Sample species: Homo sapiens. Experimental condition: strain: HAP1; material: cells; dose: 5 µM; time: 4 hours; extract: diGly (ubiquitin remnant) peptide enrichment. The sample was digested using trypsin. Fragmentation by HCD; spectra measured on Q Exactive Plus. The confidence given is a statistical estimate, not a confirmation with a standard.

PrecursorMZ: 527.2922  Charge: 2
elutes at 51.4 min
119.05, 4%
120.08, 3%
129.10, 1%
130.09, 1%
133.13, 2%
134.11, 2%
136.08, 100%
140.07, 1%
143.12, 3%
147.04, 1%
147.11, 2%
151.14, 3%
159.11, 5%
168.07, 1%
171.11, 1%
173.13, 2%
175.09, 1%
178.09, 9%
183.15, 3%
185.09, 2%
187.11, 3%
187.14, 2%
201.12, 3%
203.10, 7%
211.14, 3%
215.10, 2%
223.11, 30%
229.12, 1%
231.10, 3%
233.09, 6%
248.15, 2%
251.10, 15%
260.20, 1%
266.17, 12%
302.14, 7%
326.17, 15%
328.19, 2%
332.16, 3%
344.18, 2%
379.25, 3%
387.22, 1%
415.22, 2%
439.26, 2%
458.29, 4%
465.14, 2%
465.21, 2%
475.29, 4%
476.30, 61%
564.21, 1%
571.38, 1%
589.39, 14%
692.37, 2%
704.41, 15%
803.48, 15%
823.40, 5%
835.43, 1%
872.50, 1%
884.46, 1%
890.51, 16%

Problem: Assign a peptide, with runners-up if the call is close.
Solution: YSVDIPLDK[Label:2H(4)]
Estimated confidence: 99%

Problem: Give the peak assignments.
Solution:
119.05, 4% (none)
120.08, 3% (none)
129.10, 1% (none)
130.09, 1% (none)
133.13, 2% (y1-H2O)
134.11, 2% (y1-NH3)
136.08, 100% (immonium Y)
140.07, 1% (none)
143.12, 3% (none)
147.04, 1% (none)
147.11, 2% (none)
151.14, 3% (y1)
159.11, 5% (int(SV-CO))
168.07, 1% (none)
171.11, 1% (none)
173.13, 2% (none)
175.09, 1% (none)
178.09, 9% (none)
183.15, 3% (int(IP-CO))
185.09, 2% (none)
187.11, 3% (int(SV))
187.14, 2% (none)
201.12, 3% (int(DI-CO))
203.10, 7% (none)
211.14, 3% (int(IP))
215.10, 2% (int(VD))
223.11, 30% (a2)
229.12, 1% (int(DI))
231.10, 3% (none)
233.09, 6% (b2-H2O)
248.15, 2% (y2-H2O)
251.10, 15% (b2)
260.20, 1% (none)
266.17, 12% (y2)
302.14, 7% (int(SVD))
326.17, 15% (int(DIP))
328.19, 2% (int(VDI))
332.16, 3% (b3-H2O)
344.18, 2% (none)
379.25, 3% (y3)
387.22, 1% (none)
415.22, 2% (int(SVDI))
439.26, 2% (int(DIPL))
458.29, 4% (y4-H2O)
465.14, 2% (none)
465.21, 2% (none)
475.29, 4% (none)
476.30, 61% (y4)
564.21, 1% (none)
571.38, 1% (y5-H2O)
589.39, 14% (y5)
692.37, 2% (none)
704.41, 15% (y6)
803.48, 15% (y7)
823.40, 5% (none)
835.43, 1% (none)
872.50, 1% (y8-H2O)
884.46, 1% (none)
890.51, 16% (y8)

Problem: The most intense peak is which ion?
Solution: The ion at m/z 136.08 is immonium Y, corresponding to the immonium ion of tyrosine.

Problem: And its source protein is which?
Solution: Large ribosomal subunit protein eL27 (RPL27, P61353), residues 85 to 93.